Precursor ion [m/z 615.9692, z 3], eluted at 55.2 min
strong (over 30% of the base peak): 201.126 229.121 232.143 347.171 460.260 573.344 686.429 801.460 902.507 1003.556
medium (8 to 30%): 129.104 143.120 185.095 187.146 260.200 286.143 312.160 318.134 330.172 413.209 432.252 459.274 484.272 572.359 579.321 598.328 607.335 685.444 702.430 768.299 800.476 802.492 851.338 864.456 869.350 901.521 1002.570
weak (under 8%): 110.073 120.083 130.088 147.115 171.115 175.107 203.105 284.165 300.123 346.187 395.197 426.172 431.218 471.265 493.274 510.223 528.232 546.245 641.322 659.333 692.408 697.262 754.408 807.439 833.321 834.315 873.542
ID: QHGDDSGATLGDIFGDKL
Certainty: probable
Formula: C78H120N22O30 | Error: +17.2 ppm | Backbone bonds with an ion: 9 of 17 | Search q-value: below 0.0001
Peak identities:
y8 864.456
y5 579.321
b8 768.299
y2 260.200
b9-H2O 851.338
y4 432.252
b9 869.350
imm H 110.073
imm F 120.083
b7 697.262
b9-H2O²⁺ 426.172
y6 692.408
y7 807.439
Apparently also in the isolation window: DLTTDLLINGR, charge 2, m/z 615.85; its peaks: b2 229.121, y2 232.143, b3 330.172, y3 346.187, b4 431.218, y4 459.274, b5 546.245, y5 572.359, b6 659.333, y6 685.444, y7 800.476, y8 901.521, y9 1002.570

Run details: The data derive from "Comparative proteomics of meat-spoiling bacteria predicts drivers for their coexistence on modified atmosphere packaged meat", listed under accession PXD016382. The sample: material: bacterial cells; medium: meat simulation medium; time: exponential growth phase. The protein sample was treated with trypsin for digestion. Instrument used: Q Exactive HF-X. Fragmentation used: HCD.